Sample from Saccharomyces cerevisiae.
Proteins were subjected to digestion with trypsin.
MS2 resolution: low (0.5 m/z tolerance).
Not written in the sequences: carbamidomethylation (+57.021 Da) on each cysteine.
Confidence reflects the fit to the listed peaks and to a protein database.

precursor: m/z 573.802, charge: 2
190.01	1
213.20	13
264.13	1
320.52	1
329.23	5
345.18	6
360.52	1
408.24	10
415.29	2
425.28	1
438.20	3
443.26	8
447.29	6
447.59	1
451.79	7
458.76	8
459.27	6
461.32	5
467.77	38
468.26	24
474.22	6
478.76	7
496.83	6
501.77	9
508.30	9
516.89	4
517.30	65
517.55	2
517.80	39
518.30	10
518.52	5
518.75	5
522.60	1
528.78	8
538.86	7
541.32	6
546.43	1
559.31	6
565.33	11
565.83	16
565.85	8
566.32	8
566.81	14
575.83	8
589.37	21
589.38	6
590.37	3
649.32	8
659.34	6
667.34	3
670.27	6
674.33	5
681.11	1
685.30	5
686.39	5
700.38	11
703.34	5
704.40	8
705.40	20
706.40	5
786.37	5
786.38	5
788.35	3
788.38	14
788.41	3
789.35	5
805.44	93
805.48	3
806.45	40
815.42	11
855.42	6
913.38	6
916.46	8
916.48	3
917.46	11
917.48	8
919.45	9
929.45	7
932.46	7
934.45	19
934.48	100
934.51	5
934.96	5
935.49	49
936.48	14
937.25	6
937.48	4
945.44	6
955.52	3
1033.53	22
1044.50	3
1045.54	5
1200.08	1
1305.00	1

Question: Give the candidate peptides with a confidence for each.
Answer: IVETDQEGKK (99%)

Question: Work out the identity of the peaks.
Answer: 213.20: b2 | 415.29: a4 | 425.28: b4-H2O | 443.26: b4 | 461.32: y4 | 467.77: y8++ | 508.30: y9-H2O++ | 517.30: y9++ | 589.37: y5 | 704.40: y6 | 788.38: y7-NH3 | 805.44: y7 | 815.42: b7 | 855.42: b8-NH3 | 916.46: y8-H2O | 917.46: y8-NH3 | 934.48: y8 | 1033.53: y9

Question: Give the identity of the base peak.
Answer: The peak at m/z 934.48 comes from y8, that is, the last 8 residues (ETDQEGKK), charge 1+.

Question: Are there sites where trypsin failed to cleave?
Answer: missed=1; after K9.